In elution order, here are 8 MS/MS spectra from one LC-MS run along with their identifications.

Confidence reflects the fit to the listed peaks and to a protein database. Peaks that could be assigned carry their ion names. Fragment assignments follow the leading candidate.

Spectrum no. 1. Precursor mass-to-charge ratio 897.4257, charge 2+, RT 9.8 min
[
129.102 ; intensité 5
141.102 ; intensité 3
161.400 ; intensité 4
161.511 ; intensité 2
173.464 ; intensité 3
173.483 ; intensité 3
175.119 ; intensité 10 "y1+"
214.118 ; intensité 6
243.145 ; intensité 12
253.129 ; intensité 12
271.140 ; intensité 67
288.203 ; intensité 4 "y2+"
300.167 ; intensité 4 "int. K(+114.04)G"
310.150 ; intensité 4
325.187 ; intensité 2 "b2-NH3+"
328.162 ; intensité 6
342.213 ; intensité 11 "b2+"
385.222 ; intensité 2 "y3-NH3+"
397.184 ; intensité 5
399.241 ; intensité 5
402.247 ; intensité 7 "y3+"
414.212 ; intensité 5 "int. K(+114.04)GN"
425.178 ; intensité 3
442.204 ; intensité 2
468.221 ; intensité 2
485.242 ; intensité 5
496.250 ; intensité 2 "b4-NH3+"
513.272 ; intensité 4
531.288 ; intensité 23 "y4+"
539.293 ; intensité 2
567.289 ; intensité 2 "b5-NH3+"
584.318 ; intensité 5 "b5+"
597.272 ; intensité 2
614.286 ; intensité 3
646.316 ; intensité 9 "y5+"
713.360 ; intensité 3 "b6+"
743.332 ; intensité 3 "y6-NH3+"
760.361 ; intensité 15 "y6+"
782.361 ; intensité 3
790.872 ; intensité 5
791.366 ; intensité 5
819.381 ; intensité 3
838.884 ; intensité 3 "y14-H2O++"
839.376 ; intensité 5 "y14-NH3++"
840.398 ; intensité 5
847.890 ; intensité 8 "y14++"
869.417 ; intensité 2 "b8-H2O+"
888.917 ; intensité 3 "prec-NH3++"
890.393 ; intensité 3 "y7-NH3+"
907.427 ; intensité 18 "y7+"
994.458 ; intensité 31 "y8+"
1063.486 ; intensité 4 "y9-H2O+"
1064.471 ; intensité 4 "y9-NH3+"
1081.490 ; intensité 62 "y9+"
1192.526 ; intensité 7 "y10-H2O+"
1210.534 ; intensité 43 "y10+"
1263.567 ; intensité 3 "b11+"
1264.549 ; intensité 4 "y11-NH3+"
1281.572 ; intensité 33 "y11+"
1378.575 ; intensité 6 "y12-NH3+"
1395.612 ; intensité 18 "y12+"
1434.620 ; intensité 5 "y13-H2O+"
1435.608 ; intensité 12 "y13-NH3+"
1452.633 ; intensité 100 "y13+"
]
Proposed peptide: VK(+114.04)GNAESSFNDENLR (99%)
Calculated monoisotopic mass: 1792.8340 Da | Bonds covered: 14 of 14 | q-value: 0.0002 | Protein: Cytochrome P450 2D10 (Cyp2d10, P24456) | Order not shown by the fragments: none

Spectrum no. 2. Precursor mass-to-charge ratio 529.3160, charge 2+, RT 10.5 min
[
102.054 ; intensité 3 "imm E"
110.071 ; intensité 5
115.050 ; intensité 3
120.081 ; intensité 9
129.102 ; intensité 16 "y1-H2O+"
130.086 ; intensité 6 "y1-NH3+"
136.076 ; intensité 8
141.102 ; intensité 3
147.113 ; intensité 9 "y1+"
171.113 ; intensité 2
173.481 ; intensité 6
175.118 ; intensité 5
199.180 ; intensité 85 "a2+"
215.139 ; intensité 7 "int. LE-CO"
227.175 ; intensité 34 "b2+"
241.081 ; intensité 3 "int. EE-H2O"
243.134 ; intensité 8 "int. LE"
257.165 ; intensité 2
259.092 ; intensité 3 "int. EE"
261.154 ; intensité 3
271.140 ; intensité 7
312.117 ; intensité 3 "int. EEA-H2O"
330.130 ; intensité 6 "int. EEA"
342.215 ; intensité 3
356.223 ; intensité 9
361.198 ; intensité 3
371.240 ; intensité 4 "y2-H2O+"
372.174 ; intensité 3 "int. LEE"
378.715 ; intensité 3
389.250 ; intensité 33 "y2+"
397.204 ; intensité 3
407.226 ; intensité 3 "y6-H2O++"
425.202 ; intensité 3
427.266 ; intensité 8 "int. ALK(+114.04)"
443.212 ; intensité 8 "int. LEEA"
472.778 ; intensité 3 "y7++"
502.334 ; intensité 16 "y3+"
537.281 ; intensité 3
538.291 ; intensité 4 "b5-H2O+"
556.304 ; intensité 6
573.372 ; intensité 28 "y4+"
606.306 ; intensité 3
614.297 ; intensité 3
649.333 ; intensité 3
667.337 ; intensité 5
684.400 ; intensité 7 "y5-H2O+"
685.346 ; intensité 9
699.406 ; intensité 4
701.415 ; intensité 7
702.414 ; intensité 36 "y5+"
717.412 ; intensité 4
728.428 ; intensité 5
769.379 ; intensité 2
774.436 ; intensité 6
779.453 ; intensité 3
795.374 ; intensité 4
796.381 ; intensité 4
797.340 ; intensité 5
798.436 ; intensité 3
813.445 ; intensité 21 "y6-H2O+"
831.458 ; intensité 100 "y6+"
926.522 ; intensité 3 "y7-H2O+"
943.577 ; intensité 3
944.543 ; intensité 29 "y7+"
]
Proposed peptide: LLEEALK(+114.04)K (99%)
Calculated monoisotopic mass: 1056.6179 Da | Bonds covered: 7 of 7 | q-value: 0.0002 | Protein: Lipolysis-stimulated lipoprotein receptor (Lsr, Q99KG5) | Order not shown by the fragments: none

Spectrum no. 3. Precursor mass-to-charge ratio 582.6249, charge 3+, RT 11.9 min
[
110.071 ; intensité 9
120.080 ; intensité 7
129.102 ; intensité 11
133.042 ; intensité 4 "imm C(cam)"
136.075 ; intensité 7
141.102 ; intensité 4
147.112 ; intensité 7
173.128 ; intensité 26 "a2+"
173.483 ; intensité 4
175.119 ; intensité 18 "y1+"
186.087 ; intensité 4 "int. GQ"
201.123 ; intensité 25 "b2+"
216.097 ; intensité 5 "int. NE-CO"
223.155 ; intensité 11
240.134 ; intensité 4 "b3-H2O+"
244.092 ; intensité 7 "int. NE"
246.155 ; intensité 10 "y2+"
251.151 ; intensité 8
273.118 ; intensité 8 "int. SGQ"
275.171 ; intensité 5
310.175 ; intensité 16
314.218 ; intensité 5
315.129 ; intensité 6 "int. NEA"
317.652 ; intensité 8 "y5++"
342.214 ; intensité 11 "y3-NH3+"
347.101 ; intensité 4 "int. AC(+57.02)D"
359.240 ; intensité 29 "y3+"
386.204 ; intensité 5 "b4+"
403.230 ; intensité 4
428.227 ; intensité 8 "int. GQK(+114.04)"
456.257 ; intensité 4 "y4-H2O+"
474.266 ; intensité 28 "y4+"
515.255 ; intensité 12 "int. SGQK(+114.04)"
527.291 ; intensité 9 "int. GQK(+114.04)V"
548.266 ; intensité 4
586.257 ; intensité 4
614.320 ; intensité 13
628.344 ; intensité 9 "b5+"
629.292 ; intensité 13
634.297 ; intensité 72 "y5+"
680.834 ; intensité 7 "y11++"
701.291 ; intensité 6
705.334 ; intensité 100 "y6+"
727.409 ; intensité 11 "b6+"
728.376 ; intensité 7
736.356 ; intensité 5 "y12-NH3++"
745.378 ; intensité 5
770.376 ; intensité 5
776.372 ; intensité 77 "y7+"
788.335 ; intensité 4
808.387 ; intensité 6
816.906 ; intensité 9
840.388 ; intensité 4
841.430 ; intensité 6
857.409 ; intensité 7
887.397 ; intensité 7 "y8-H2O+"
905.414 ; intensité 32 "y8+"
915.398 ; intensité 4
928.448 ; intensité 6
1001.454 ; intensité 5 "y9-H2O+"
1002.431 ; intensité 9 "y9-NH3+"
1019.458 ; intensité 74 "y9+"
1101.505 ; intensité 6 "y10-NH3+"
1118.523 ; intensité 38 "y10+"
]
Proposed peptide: ISGQK(+114.04)VNEAAC(+57.02)DIAR (99%)
Calculated monoisotopic mass: 1744.8526 Da | Bonds covered: 12 of 14 | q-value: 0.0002 | Order not shown by the fragments: I1-S2, G3-Q4

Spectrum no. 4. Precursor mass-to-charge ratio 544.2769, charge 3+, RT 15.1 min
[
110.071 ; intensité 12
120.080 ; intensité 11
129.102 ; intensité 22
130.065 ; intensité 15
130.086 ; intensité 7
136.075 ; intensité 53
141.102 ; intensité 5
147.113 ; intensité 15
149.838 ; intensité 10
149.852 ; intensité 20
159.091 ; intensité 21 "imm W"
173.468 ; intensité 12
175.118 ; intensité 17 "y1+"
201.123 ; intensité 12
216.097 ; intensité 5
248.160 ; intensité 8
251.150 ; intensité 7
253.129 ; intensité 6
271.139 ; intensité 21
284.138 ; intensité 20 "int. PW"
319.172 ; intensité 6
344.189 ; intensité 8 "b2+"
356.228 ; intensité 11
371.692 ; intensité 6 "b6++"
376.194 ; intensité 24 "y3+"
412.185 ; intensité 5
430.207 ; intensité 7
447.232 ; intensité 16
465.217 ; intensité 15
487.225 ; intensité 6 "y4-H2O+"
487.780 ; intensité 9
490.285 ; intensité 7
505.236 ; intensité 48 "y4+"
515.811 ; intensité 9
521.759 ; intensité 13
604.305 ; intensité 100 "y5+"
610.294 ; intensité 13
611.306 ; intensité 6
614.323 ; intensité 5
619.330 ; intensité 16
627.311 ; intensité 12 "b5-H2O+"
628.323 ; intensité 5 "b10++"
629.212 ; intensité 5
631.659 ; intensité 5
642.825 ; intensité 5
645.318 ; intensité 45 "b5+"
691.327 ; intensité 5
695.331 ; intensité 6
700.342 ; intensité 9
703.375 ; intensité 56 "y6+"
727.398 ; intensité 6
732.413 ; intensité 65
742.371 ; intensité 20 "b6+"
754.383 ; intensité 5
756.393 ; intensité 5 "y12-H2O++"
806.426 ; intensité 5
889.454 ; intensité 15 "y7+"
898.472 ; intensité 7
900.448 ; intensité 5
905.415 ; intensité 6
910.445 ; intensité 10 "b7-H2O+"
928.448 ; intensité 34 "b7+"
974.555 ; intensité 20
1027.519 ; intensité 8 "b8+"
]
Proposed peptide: TK(+114.04)TEAPWVVESNR (99%)
Calculated monoisotopic mass: 1629.8111 Da | Bonds covered: 8 of 12 | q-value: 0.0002 | Protein: ATP-binding cassette sub-family C member 3 (Abcc3, B2RX12) | Order not shown by the fragments: T1-K2, T3-A5, S11-N12

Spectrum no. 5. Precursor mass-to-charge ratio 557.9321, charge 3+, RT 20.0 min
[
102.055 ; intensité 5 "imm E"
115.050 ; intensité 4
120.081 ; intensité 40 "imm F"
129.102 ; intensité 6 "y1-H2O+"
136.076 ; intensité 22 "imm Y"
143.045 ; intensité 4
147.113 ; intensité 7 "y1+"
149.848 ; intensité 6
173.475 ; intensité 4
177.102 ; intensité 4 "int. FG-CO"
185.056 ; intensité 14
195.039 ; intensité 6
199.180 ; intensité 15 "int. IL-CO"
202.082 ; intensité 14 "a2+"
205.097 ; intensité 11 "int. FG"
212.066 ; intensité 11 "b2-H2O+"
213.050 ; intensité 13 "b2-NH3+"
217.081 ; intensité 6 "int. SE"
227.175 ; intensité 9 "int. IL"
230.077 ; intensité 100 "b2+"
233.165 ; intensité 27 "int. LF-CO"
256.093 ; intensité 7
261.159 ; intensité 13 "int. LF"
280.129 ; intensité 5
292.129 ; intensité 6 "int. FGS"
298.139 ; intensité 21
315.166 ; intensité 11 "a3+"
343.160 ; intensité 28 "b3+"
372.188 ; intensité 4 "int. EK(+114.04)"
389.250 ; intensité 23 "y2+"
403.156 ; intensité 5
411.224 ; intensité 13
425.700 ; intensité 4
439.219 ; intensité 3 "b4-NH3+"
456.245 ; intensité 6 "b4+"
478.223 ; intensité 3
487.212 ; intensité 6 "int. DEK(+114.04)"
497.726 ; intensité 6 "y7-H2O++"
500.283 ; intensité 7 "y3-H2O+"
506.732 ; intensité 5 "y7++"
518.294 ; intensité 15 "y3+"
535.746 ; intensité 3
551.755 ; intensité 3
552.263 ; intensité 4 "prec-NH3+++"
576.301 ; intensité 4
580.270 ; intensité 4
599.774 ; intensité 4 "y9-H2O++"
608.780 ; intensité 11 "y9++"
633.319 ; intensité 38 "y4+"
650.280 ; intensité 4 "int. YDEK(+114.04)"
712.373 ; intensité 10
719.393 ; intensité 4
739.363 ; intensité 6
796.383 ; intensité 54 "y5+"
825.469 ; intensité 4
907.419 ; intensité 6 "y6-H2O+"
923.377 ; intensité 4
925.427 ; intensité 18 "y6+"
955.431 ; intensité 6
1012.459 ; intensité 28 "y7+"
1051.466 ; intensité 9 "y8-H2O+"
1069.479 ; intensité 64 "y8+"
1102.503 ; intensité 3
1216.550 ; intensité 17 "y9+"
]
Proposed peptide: DNILFGSEYDEK(+114.04)K (98%)
Calculated monoisotopic mass: 1670.7788 Da | Bonds covered: 11 of 12 | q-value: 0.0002 | Order not shown by the fragments: D1-N2

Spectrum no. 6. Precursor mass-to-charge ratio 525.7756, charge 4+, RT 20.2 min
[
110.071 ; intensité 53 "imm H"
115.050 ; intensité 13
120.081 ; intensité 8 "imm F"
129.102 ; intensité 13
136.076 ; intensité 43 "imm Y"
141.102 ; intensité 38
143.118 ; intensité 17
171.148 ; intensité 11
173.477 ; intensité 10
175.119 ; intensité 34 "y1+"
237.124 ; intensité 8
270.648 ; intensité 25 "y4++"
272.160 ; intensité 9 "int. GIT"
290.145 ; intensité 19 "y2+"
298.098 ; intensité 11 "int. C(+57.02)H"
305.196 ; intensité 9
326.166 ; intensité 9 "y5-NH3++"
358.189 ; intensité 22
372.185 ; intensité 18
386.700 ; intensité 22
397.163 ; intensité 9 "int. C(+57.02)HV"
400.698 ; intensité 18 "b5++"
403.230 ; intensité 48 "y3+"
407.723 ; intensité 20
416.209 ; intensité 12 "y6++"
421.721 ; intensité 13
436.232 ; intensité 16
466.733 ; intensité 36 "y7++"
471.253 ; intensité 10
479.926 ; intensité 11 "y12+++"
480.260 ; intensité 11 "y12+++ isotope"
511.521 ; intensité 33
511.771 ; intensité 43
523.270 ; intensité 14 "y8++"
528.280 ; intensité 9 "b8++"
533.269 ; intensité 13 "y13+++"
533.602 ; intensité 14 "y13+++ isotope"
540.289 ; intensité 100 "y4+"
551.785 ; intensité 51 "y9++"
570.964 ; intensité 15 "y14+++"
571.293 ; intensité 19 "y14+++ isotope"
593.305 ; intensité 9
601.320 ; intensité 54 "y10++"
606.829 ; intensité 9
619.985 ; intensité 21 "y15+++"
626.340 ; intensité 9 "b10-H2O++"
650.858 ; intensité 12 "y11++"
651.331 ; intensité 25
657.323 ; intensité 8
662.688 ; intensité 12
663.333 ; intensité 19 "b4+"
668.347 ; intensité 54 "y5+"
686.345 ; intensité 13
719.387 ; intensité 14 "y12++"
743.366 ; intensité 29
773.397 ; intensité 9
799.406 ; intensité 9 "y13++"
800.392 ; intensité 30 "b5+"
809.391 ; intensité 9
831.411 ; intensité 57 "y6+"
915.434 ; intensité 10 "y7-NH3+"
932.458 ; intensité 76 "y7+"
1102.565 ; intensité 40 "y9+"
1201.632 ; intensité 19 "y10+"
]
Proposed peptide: K(+114.04)FIC(+57.02)HVVGITYQHIDR (99%)
Calculated monoisotopic mass: 2099.0735 Da | Bonds covered: 15 of 15 | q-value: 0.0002 | Protein: Eukaryotic translation initiation factor 3 subunit K (Eif3k, Q9DBZ5) | Order not shown by the fragments: none

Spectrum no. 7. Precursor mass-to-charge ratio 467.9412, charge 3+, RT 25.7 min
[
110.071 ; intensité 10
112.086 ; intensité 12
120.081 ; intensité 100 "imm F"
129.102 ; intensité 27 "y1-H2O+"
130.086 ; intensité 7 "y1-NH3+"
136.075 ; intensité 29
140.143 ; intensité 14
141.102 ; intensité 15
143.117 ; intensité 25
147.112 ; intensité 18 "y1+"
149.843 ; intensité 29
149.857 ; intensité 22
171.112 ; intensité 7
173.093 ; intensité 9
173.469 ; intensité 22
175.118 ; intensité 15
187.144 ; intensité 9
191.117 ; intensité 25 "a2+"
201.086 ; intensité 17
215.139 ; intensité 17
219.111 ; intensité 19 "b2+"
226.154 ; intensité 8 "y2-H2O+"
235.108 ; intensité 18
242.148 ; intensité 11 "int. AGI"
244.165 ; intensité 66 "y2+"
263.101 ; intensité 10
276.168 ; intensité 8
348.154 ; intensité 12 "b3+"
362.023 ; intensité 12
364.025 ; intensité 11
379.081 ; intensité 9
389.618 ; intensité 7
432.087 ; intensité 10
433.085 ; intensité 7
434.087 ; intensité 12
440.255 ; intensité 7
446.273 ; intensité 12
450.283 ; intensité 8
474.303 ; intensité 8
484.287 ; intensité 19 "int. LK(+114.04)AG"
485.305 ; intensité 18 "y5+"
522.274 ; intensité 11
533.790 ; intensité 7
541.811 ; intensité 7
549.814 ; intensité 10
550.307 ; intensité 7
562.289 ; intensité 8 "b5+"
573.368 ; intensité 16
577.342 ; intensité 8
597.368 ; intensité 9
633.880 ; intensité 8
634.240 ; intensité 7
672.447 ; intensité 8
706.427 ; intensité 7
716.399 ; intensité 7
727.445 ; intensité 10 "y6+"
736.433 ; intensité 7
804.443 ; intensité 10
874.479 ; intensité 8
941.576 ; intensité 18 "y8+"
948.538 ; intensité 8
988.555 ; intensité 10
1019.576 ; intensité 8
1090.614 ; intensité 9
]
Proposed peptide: FAELTLK(+114.04)AGIPK (99%)
Calculated monoisotopic mass: 1400.8028 Da | Bonds covered: 8 of 11 | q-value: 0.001 | Protein: Cytosolic 10-formyltetrahydrofolate dehydrogenase (Aldh1l1, Q8R0Y6) | Order not shown by the fragments: F1-A2, A8-I10

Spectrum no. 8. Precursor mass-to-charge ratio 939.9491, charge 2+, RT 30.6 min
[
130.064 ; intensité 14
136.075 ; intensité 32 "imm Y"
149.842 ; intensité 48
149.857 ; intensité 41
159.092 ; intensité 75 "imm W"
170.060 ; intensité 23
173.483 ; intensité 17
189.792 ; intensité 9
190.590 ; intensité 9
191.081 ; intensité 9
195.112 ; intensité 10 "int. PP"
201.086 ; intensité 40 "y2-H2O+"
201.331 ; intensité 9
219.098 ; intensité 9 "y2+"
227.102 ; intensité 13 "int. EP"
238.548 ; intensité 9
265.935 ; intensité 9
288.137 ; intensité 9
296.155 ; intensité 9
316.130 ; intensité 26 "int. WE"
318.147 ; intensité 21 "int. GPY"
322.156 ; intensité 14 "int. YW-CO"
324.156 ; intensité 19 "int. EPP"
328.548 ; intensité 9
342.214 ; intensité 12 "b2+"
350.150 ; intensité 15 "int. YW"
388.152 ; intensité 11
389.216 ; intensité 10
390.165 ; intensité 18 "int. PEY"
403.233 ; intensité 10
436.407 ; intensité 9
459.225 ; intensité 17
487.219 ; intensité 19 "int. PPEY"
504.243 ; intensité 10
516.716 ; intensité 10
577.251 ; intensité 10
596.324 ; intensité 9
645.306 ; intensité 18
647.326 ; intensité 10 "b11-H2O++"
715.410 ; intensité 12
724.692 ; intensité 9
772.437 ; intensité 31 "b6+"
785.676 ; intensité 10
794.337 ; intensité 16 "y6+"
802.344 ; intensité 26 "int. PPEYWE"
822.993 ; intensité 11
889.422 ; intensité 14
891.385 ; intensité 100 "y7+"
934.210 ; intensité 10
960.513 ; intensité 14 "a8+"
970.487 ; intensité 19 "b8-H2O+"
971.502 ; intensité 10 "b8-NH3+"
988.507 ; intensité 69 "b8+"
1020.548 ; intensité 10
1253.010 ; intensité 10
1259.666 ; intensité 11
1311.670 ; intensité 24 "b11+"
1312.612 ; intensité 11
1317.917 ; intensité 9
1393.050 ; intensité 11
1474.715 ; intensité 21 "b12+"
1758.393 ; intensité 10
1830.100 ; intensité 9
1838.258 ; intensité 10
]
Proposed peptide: K(+114.04)VGPYISEPPEYWEA (99%)
Calculated monoisotopic mass: 1877.8836 Da | Bonds covered: 7 of 14 | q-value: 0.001 | Order not shown by the fragments: K1-V2, G3-I6, S7-E8, P10-E11, E14-A15

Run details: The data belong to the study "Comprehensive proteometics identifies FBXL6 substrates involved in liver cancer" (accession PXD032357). The sample derives from Mus musculus. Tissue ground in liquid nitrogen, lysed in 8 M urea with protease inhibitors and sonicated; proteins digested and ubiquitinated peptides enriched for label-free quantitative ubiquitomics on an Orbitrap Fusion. Sample details: material: liver tissue; health: hepatocellular carcinoma. The digest was prepared with trypsin. Instrument: Orbitrap Fusion; fragmentation: HCD.